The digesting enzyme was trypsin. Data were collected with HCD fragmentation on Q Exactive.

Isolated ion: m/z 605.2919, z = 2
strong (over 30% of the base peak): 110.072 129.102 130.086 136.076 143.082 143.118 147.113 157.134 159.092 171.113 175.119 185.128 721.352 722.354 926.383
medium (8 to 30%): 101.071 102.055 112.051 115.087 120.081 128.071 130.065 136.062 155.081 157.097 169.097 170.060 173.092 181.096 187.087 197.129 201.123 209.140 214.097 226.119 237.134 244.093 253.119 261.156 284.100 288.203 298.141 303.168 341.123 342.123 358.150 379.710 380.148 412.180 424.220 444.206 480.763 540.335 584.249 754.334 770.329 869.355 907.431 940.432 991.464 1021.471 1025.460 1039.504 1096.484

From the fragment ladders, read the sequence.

From precursor m/z 605.2919 and charge 2+, the neutral mass comes to 1208.569 Da.

y ladder (C-terminus first), start = water + proton (19.018):
y1 147.113: +128.095 = K
y2 261.156: +114.043 = N
y3 424.220: +163.064 = Y
y? 754.334: +330.114 = unidentified residues
y? 869.355: +115.021 = D
y? 926.383: +57.028 = G
y? 1025.460: +99.077 = V
y? 1096.484: +71.024 = A
From the final y ion to the full peptide (MH+): 113.09 = L/I

Reading, N- to C-terminus: LAVGD{330.114}YNK (unresolved stretches are given as masses). Any L could be I.

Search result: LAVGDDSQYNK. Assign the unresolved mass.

330.114: DSQ, 330.118 by calculation
Total: 1208.567 Da calculated, 1208.569 Da from the precursor.

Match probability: 0.99
Annotation: 101.071 = imm Q, 129.102 = y1-18, 130.086 = y1-17, 136.076 = imm Y, 147.113 = y1, 157.134 = a2, 185.128 = b2, 261.156 = y2, 424.220 = y3, 754.334 = y6, 869.355 = y7, 926.383 = y8, 1025.460 = y9, 1096.484 = y10